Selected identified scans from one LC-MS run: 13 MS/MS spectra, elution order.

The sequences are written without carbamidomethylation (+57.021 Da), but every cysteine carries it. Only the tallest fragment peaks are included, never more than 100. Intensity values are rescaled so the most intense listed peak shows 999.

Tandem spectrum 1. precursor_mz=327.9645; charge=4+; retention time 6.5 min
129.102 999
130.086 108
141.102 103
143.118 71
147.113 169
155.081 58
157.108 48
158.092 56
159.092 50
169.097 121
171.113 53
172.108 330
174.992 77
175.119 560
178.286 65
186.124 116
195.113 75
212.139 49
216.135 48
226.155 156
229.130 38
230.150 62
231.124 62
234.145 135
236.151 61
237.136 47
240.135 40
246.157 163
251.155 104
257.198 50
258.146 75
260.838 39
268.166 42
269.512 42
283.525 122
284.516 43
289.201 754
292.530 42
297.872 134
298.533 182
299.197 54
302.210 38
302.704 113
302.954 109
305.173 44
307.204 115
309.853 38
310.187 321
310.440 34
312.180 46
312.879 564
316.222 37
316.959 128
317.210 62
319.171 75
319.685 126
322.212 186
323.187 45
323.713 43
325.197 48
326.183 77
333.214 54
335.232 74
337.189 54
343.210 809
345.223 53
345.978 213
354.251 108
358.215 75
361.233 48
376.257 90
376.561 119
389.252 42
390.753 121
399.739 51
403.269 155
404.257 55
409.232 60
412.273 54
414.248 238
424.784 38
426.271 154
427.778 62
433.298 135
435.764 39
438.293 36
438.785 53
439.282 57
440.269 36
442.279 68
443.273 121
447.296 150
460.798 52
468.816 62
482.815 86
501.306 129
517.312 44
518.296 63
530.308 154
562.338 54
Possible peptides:
1) TPKKPKKPAVSK - fairly high, 90%
Assigned peaks: y1-H2O 129.102, y1-NH3 130.086, y1 147.113, a2 171.113, y2-H2O 216.135, y2 234.145, y5^2 251.155, b5-NH3^2 268.166, y11^4 302.704, y11^4+i 302.954, precursor-NH3^4 323.713, y3 333.214, y11^3 403.269, y4 404.257, y8^2 427.778, y9-H2O^2 482.815, y5 501.306

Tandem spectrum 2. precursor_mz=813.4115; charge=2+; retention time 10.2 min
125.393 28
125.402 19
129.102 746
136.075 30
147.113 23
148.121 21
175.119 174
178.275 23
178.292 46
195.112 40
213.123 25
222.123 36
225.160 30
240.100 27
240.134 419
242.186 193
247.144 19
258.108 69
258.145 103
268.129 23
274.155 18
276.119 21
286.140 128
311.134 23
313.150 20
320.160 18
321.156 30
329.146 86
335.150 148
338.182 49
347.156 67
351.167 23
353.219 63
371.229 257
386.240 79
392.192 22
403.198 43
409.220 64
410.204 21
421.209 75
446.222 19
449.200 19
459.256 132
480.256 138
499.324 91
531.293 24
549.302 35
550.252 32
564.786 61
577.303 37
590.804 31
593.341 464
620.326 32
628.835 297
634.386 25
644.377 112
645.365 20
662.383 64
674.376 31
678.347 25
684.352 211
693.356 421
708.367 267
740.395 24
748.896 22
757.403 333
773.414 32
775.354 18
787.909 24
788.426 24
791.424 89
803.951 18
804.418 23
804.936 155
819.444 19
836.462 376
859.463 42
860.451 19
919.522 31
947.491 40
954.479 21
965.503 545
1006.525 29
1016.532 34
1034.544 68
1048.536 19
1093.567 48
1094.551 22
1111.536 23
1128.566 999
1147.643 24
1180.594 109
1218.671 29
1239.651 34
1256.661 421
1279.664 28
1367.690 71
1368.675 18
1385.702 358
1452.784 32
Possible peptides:
1) SSTAVSSFANSKPGSAK - fairly high, 90%
Assigned peaks: y1-H2O 129.102, y1 147.113, b3-H2O 258.108, b3 276.119, b4-H2O 329.146, b4 347.156, b5 446.222, y5 459.256, y12^2 590.804, y8 788.426, y9 859.463, y10 1006.525, y11 1093.567, y12 1180.594, y13 1279.664

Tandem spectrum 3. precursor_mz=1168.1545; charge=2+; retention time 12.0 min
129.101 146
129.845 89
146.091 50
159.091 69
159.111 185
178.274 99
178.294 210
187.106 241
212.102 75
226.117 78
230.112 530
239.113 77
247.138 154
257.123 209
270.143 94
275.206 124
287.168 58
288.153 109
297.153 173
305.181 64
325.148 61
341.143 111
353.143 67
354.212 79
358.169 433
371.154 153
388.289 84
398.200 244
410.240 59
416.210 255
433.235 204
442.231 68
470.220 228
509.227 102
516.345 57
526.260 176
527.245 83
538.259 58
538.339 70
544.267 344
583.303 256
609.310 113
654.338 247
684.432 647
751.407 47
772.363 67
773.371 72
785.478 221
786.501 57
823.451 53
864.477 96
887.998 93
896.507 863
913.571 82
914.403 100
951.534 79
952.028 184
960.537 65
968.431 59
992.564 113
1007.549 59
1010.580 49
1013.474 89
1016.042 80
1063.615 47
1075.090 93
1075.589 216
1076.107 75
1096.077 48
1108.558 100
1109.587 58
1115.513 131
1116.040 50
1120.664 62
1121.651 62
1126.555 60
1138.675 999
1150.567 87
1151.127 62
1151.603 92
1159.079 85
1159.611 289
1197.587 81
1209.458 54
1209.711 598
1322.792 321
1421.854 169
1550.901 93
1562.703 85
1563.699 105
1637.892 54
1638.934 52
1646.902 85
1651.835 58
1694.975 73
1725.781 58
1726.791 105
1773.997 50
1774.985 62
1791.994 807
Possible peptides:
1) SVTQQPGSEVIAPQKTPAQLKK - high, 99%
Assigned peaks: y1-H2O 129.101, a2 159.111, b2 187.106, TQ-H2O internal 212.102, QP internal 226.117, TQ internal 230.112, QQ internal 257.123, b3-H2O 270.143, y2 275.206, b3 288.153, APQ internal 297.153, TQQ internal 358.169, PGSE internal 371.154, y3 388.289, b4-H2O 398.200, b4 416.210, PGSEV internal 470.220, y4 516.345, b5-H2O 526.260, b5-NH3 527.245, b5 544.267, PGSEVI internal 583.303, y6 684.432, y7 785.478, y17-NH3^2 887.998, y17^2 896.507, y8 913.571, b9 914.403, y18-H2O^2 951.534, y18-NH3^2 952.028, y18^2 960.537, b10 1013.474, y19-NH3^2 1016.042, y20^2 1075.090, y20^2+i 1075.589, b11-H2O 1108.558, y10-H2O 1120.664, y10-NH3 1121.651, b11 1126.555, y10 1138.675, precursor-NH3^2 1159.611, b12 1197.587, y11 1209.711, y12 1322.792, y13 1421.854, y14 1550.901, b16 1651.835, y16 1694.975, y17-H2O 1773.997, y17-NH3 1774.985, y17 1791.994

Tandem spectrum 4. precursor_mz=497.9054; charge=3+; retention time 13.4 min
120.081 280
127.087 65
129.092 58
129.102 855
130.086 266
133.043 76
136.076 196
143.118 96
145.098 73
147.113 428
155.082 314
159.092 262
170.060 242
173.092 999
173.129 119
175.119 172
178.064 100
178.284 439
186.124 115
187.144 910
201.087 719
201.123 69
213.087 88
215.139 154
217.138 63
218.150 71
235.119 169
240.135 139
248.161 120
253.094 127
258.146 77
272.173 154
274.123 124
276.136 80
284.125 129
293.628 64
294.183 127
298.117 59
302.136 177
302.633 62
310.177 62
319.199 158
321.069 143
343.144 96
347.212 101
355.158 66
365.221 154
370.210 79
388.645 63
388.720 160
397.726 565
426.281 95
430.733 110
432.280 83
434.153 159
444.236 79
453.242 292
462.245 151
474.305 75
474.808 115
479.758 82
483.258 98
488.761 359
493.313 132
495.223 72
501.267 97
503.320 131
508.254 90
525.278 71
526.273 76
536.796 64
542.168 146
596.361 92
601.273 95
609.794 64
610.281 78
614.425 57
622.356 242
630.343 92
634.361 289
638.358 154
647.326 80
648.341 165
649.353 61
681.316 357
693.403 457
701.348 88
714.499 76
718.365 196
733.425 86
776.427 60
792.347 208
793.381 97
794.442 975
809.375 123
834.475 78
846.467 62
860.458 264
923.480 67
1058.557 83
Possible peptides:
1) ICCPTPDMEKIK - fairly high, 90%
Assigned peaks: y1-H2O 129.102, y1-NH3 130.086, imm C(cam) 133.043, y1 147.113, b2 274.123, y7^2 430.733, b3 434.153, y10^2 609.794, y7 860.458, y9 1058.557
Probable co-eluting peptide: TLGKQQTVMAIATK [z=3] - b2 215.139, y2 248.161, y3 319.199, y4 432.280, y5 503.320, y6 634.361, y7 733.425, y8 834.475

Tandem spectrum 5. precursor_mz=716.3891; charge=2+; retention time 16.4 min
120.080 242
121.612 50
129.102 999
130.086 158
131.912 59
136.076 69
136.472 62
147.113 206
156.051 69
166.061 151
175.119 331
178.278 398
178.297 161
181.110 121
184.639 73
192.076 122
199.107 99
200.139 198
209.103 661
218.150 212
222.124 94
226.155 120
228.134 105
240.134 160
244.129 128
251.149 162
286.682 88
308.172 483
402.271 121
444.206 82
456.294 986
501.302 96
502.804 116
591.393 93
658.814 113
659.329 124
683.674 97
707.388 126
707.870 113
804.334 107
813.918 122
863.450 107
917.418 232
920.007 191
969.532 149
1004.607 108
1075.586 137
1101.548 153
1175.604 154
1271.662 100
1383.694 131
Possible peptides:
1) KQSSDEELIALAK - high, 99%
Assigned peaks: y1-H2O 129.102, y1-NH3 130.086, y1 147.113, y2-H2O 200.139, y2 218.150, b2-NH3 240.134, y4 402.271, precursor-H2O^2 707.388, precursor-NH3^2 707.870, b7 804.334, b8 917.418, b10 1101.548, y11 1175.604

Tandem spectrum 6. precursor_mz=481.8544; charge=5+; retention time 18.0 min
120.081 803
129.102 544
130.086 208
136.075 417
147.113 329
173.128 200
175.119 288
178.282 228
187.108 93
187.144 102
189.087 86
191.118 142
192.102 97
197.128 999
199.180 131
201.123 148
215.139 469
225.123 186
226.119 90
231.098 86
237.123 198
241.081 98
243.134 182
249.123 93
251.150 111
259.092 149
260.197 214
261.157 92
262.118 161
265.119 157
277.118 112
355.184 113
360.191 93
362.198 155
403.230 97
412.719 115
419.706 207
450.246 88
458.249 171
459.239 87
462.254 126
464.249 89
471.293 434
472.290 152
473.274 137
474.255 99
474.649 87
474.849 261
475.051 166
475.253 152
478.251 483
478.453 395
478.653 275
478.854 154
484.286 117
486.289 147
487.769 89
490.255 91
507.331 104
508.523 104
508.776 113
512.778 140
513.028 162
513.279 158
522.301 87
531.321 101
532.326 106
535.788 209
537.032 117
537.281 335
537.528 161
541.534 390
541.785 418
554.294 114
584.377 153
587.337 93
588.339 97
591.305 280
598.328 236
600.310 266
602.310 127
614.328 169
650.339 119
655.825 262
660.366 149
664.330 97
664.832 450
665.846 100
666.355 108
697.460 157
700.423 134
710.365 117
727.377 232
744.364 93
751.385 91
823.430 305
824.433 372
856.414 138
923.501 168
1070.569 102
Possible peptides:
1) ELDTLRQHLDKSLEENSHLK - fairly high, 90%
Assigned peaks: y1-H2O 129.102, y1-NH3 130.086, y1 147.113, a2 215.139, b2-H2O 225.123, b2 243.134, y2 260.197, y6-H2O^2 355.184, y7-H2O^2 419.706, precursor-H2O^5 478.251, precursor-NH3^5 478.453, precursor-NH3^5+i 478.653, precursor-NH3^5+2i 478.854, y4 484.286, y5 598.328, b10-H2O^2 602.310, y11^2 650.339, b11-H2O^2 666.355, b12-NH3^2 710.365, y6 727.377, y7 856.414
Probable co-eluting peptide: IEEFVYEKLDR [z=3] - y1 175.119, y3 403.230, y4 531.321, y5 660.366, y6 823.430

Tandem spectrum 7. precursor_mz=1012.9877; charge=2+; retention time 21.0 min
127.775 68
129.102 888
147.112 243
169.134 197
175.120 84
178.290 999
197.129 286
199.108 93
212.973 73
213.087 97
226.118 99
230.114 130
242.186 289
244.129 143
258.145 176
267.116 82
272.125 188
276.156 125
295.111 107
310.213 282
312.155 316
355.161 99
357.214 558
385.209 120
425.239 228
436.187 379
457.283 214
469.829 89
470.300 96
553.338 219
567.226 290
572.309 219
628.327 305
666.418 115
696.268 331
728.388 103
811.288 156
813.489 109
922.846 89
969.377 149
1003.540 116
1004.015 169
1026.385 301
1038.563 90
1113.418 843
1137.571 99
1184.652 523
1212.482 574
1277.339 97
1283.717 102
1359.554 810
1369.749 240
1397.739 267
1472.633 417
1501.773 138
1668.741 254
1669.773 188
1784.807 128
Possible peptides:
1) IKDPVLFVSGSADEMCEK - high, 99%
Assigned peaks: y1-H2O 129.102, y1 147.112, PV-CO internal 169.134, PV internal 197.129, DP internal 213.087, b2 242.186, KD internal 244.129, y2-H2O 258.145, y2 276.156, PVL internal 310.213, DPV internal 312.155, b3 357.214, DPVL internal 425.239, y3 436.187, PVLF internal 457.283, b5 553.338, y4 567.226, b6 666.418, y5 696.268, y6 811.288, b7 813.489, y8 969.377, y9 1026.385, y10 1113.418, y11 1212.482, y12 1359.554, y13 1472.633, y15 1668.741

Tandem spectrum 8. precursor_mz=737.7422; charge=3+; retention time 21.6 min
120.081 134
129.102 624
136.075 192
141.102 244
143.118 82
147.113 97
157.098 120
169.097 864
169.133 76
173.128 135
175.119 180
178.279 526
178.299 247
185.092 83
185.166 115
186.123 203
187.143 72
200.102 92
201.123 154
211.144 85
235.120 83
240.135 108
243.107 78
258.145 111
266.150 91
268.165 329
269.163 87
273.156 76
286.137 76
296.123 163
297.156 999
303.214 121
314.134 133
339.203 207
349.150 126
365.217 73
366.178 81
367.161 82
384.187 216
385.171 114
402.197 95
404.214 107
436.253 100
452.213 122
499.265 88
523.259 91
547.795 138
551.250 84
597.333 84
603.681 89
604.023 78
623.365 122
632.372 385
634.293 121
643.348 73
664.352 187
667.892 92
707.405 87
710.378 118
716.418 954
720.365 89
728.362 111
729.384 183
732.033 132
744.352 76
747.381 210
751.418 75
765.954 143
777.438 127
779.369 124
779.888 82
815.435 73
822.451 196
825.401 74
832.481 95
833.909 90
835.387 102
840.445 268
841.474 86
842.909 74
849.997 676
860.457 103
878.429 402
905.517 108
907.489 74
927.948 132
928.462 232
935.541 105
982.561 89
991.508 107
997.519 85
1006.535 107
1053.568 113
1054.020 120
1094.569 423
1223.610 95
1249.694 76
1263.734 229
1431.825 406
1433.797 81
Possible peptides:
1) (+42.01)-SSPAQPAVPAPLADLKIQHTK - fairly high, 90%
Assigned peaks: y1-H2O 129.102, y1 147.113, PAP internal 266.150, PAV internal 268.165, a3 286.137, b3-H2O 296.123, PAQ internal 297.156, b3 314.134, AVPA internal 339.203, PAVP internal 365.217, b4-H2O 367.161, SPAQ internal 384.187, b4 385.171, PAVPA internal 436.253, y11-H2O^2 623.365, y11^2 632.372, y12^2 667.892, y13^2 716.418, y14^2 765.954, y16^2 849.997, y17-NH3^2 905.517, y8 982.561, y11 1263.734, y13 1431.825

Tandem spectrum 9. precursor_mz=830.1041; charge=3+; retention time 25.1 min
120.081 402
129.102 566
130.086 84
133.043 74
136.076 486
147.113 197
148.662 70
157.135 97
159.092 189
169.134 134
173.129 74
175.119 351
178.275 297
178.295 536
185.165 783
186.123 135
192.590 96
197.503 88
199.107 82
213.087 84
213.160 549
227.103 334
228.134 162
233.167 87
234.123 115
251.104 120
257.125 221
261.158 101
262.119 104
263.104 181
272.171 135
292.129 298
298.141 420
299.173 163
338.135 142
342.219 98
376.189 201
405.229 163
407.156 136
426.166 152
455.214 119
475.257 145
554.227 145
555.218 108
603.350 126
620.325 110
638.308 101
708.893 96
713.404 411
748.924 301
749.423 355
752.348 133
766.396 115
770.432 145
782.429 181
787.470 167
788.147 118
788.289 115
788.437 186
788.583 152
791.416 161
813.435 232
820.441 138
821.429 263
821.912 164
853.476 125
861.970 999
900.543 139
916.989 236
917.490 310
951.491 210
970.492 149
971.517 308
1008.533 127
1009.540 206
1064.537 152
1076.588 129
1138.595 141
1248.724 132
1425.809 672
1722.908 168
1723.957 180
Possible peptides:
1) VLFDYQPEAPDELALQKGDLVK - fairly high, 90%
Assigned peaks: imm F 120.081, y1-H2O 129.102, y1-NH3 130.086, imm Y 136.076, y1 147.113, a2 185.165, b2 213.160, PEA internal 298.141, b3-H2O 342.219, LFD internal 376.189, DYQ internal 407.156, FDY internal 426.166, PDEL internal 455.214, b4 475.257, FDYQ internal 554.227, b5 638.308, y13^2 713.404, y14^2 748.924, y14^2+i 749.423, y7-NH3 770.432, y7 787.470, y15^2 813.435, y16^2 861.970, y8 900.543, y17-H2O^2 916.989, y17-NH3^2 917.490, b17-H2O^2 970.492, y20^2 1138.595, y13 1425.809, y16 1722.908

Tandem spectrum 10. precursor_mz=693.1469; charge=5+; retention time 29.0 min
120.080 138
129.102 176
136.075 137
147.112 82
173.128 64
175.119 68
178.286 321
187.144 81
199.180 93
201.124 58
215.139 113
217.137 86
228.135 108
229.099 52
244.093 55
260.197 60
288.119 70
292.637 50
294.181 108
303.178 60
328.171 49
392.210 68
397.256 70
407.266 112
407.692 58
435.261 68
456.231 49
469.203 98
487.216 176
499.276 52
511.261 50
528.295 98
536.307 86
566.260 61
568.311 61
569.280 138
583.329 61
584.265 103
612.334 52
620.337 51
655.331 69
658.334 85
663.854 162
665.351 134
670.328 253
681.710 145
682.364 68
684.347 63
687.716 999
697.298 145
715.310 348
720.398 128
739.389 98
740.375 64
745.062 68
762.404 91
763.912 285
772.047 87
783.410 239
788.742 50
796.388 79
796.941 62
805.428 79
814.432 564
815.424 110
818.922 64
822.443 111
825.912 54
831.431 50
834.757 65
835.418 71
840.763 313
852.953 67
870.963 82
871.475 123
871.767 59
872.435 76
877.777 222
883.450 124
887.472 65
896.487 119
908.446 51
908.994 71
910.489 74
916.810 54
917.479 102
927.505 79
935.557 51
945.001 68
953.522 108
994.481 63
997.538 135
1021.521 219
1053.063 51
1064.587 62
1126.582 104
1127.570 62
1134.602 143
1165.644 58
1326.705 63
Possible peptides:
1) QATGEPMVQGTEESKVQDLDALIDQIHMHLK - high, 99%
Assigned peaks: y1-H2O 129.102, y1 147.112, y2 260.197, TGE internal 288.119, y3 397.256, b5-H2O 469.203, b5 487.216, y8^2 511.261, y4 528.295, b6-H2O 566.260, b6 584.265, y5 665.351, b7-H2O 697.298, b7 715.310, y19^3 745.062, y14-H2O^2 822.443, y14^2 831.431, y22^3 840.763, y23^3 883.450, y16^2 945.001, y8 1021.521, y9 1134.602
Probable co-eluting peptide: QPLLTSLSIETILTHEQR [z=3] - y1 175.119, y2 303.178, y4 569.280, y5 670.328, y6 783.410, y7 896.487, y8 997.538, y9 1126.582, y11 1326.705

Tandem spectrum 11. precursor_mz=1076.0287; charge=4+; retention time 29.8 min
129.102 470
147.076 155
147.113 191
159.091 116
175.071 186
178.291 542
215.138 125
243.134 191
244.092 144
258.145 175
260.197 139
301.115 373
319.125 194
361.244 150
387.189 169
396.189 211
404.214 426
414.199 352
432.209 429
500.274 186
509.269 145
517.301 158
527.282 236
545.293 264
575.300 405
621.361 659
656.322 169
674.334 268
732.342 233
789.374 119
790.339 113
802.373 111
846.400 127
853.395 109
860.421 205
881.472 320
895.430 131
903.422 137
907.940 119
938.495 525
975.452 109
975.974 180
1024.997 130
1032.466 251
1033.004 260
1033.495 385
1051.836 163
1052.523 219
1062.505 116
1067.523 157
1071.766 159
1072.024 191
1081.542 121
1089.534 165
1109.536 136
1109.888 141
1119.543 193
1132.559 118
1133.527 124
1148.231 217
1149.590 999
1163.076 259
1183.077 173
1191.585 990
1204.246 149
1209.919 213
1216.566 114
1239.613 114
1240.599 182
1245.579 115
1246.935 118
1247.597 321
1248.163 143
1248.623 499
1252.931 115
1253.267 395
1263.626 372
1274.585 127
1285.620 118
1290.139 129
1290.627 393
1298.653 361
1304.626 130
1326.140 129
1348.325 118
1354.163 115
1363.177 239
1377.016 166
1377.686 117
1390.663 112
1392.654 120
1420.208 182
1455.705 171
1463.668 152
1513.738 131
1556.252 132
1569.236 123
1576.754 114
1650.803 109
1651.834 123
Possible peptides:
1) SSSGLLEWDSKSDALETLGFLNHYQMKNPNGPYPYTLK - high, 99%
Assigned peaks: y1-H2O 129.102, a2 147.076, y1 147.113, imm W 159.091, b2 175.071, TL internal 215.138, LE internal 243.134, b3-H2O 244.092, SGL internal 258.145, y2 260.197, b4-H2O 301.115, b4 319.125, y3 361.244, SDAL internal 387.189, a5 404.214, b5-H2O 414.199, b5 432.209, a6 517.301, b6-H2O 527.282, b6 545.293, y10^2 575.300, y5 621.361, b7-H2O 656.322, b7 674.334, b14^2 732.342, b16^2 853.395, b8 860.421, y7 881.472, y8 938.495, b9 975.452, y16^2 975.974, y17^2 1033.004, y9 1052.523, b20^2 1062.505, precursor-NH3^4 1071.766, precursor-NH3^4+i 1072.024, y18^2 1089.534, y29^3 1109.536, y10-NH3 1132.559, y10 1149.590, y19^2 1163.076, y20-NH3^2 1183.077, y20^2 1191.585, y31^3 1209.919, y21-NH3^2 1239.613, y32^3 1252.931, y32^3+i 1253.267, y11 1263.626, y22-NH3^2 1290.139, y33^3 1290.627, y22^2 1298.653, b24^2 1326.140, y23-H2O^2 1354.163, y23^2 1363.177, b13 1392.654, b26^2 1455.705, b14 1463.668, y27^2 1556.252, b15 1576.754, y14 1650.803

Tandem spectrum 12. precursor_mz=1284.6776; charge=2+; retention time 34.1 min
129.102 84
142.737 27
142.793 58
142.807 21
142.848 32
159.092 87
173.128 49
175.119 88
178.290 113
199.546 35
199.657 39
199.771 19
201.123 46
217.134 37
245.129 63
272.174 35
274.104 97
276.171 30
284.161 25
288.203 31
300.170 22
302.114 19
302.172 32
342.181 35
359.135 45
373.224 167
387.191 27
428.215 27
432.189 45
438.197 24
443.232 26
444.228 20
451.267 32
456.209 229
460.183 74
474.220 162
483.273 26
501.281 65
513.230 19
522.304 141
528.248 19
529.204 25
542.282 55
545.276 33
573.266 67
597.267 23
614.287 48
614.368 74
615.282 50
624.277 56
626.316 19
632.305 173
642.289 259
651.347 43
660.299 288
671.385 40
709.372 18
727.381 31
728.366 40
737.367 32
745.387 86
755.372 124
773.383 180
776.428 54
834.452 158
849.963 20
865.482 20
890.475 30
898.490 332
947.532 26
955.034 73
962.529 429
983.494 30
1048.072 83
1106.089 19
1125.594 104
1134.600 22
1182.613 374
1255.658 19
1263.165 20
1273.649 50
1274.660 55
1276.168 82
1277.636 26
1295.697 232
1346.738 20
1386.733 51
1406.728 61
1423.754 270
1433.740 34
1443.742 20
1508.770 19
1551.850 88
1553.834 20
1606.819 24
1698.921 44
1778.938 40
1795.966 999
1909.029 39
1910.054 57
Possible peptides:
1) SLTGDWIPFKQLGYPTLEAYLR - high, 99%
Assigned peaks: imm W 159.092, a2 173.128, y1 175.119, b2 201.123, PF-CO internal 217.134, PF internal 245.129, WI-CO internal 272.174, TGD internal 274.104, FK internal 276.171, b3-H2O 284.161, y2 288.203, WI internal 300.170, DW internal 302.114, b3 302.172, GDW internal 359.135, PFK internal 373.224, y3 451.267, b5-H2O 456.209, TGDW internal 460.183, b5 474.220, PFKQ internal 501.281, y4 522.304, PFKQL internal 614.368, a6 632.305, b6-H2O 642.289, y5 651.347, b6 660.299, PFKQLG internal 671.385, a7 745.387, b7-H2O 755.372, b7 773.383, y13^2 776.428, y14^2 849.963, y7 865.482, y15^2 898.490, y16^2 955.034, y8 962.529, y17^2 1048.072, y9 1125.594, y10 1182.613, b11-H2O 1255.658, b11 1273.649, b11+i 1274.660, precursor-NH3^2 1276.168, y11 1295.697, b12 1386.733, y12-NH3 1406.728, y12 1423.754, y13 1551.850, b14 1606.819, y14 1698.921, y15-NH3 1778.938, y15 1795.966

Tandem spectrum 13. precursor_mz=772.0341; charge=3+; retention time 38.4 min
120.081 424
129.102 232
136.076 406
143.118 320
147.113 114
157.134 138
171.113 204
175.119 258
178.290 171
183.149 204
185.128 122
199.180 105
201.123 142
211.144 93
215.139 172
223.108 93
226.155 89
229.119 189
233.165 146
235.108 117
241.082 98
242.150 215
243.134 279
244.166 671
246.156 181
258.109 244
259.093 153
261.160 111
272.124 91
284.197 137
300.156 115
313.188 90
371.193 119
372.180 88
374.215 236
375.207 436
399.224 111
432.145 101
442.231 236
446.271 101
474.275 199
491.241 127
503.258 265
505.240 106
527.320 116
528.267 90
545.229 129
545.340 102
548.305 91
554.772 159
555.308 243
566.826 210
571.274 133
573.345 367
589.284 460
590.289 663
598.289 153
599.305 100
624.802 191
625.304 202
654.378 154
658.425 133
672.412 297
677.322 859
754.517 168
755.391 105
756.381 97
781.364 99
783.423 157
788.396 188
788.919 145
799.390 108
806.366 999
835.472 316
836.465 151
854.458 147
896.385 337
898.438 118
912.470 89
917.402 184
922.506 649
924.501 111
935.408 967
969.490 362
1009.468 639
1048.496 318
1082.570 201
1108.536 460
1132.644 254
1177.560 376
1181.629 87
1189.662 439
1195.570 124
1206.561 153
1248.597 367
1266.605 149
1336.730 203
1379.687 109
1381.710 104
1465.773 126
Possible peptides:
1) (+42.01)-MEELVHDLVSALEESSEQAR - high, 99%
Assigned peaks: y1 175.119, y2 246.156, EEL internal 372.180, y3 374.215, b3 432.145, y4 503.258, b8^2 505.240, b4 545.229, b9^2 554.772, b10-H2O^2 589.284, y5 590.289, b10^2 598.289, b11-H2O^2 624.802, b11-H2O^2+i 625.304, y6 677.322, b6 781.364, y7 806.366, b7 896.385, y8-H2O 917.402, y8 935.408, b8 1009.468, y9 1048.496, b9 1108.536, b10-H2O 1177.560, b10 1195.570, y11 1206.561, b11-H2O 1248.597, b11 1266.605, b12 1379.687
Probable co-eluting peptide: GLIDGVVEADLVEALQEFGPISYVVVMPK [z=4] - y1 147.113, b2 171.113, y2 244.166, b3 284.197, y3 375.207, b4 399.224, y4 474.275, y5 573.345, y6 672.412, b8 783.423, y7 835.472, b9 854.458, y8 922.506, b10 969.490, b11 1082.570, y10 1132.644, y11 1189.662, y12 1336.730, y13 1465.773

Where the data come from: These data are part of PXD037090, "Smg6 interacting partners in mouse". Material from Mus musculus was analysed. The sample: material: chromatoid body from testis; genotype: control (Smg6 floxed, Ngn3-Cre negative); extract: DDX4 immunoprecipitation (chromatoid body isolation). Proteins were proteolysed with trypsin. How were the spectra acquired? On LTQ Orbitrap Elite, using HCD.